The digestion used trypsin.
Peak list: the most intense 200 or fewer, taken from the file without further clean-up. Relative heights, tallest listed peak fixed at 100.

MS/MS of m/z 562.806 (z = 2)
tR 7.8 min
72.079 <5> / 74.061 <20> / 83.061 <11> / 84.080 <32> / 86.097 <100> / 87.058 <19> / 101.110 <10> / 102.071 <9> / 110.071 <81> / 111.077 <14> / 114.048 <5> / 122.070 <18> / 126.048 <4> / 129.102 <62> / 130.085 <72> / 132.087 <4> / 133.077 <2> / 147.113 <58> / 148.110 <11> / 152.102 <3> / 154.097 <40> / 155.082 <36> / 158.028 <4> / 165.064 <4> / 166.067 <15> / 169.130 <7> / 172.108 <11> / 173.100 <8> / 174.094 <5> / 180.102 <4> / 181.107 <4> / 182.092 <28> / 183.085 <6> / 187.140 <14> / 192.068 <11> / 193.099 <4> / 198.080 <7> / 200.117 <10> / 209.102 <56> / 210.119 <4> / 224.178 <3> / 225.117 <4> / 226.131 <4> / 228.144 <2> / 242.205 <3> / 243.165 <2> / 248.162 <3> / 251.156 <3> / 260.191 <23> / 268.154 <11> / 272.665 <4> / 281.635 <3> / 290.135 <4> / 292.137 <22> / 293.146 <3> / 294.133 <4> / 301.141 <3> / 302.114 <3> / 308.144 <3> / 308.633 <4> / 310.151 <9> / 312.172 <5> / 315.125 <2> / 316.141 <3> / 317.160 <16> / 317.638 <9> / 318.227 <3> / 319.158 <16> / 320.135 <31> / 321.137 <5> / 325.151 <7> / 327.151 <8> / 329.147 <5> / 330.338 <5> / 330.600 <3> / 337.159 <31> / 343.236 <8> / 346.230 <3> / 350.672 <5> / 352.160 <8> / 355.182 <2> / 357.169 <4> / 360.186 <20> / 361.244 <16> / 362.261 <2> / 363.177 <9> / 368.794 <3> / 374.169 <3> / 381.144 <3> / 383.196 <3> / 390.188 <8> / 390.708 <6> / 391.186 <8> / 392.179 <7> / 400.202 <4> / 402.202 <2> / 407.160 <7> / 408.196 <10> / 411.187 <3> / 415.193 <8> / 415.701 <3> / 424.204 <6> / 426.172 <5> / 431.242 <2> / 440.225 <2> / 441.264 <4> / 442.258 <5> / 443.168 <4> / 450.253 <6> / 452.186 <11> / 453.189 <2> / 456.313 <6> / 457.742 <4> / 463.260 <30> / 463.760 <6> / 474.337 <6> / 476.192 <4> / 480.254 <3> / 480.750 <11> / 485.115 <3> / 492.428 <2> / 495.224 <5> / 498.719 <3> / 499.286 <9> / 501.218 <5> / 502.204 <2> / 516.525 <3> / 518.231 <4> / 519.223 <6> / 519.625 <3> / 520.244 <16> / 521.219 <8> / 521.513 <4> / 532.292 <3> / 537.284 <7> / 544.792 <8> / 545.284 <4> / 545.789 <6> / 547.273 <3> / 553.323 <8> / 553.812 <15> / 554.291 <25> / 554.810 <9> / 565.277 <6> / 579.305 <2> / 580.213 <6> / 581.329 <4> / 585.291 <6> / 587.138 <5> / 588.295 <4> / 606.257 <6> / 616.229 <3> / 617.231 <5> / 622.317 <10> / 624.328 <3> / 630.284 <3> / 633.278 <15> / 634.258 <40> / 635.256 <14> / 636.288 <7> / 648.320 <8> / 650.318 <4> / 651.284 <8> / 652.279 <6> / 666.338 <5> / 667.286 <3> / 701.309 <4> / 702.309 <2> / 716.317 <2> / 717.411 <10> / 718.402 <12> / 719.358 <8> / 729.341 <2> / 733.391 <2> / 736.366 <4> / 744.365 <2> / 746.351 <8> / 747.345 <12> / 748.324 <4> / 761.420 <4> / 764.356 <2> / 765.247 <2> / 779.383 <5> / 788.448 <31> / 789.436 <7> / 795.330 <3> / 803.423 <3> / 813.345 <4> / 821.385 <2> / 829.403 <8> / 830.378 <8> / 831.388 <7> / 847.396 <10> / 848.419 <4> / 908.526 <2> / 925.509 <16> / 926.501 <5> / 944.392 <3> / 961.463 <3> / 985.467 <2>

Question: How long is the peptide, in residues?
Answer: Residue count: 10.

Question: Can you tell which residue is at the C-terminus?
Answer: Lysine, symbol K.

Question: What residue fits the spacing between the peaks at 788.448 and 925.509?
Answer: The spacing comes out at 137.061. That corresponds to histidine (H), residue mass 137.059.

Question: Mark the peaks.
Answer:
147.113 → y1 +K
361.244 → y3 +TL
717.411 → y6 +ENI
788.448 → y7 +A
925.509 → y8 +H
463.260 → y8^2
337.159 → b3 +QAH
408.196 → b4 +A
651.284 → b6 +EN
764.356 → b7 +I
129.102 → y1-H2O
130.085 → y1-NH3
343.236 → y3-H2O
456.313 → y4-H2O
182.092 → b2-H2O
320.135 → b3-NH3
390.188 → b4-H2O
519.223 → b5-H2O
633.278 → b6-H2O
634.258 → b6-NH3
746.351 → b7-H2O
747.345 → b7-NH3
374.169 → b7-NH3^2
847.396 → b8-H2O
424.204 → b8-H2O^2
961.463 → b9-NH3
480.750 → b9-H2O^2
172.108 → a2
736.366 → a7
554.291 → precursor-NH3^2
181.107 → int(AH-CO)
209.102 → int(AH)
315.125 → int(AEN)
442.258 → int(NITL)
452.186 → int(HAEN)
74.061 → immonium T
84.080 → immonium K-NH3
86.097 → immonium L/I
87.058 → immonium N
101.110 → immonium K
110.071 → immonium H
321.137 → b3-NH3 M+1
453.189 → int(HAEN) M+1
463.760 → y8^2 M+1
635.256 → b6-NH3 M+1
652.279 → b6 M+1
926.501 → y8 M+1

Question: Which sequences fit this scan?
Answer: QAHAENITLK - almost certain, 99%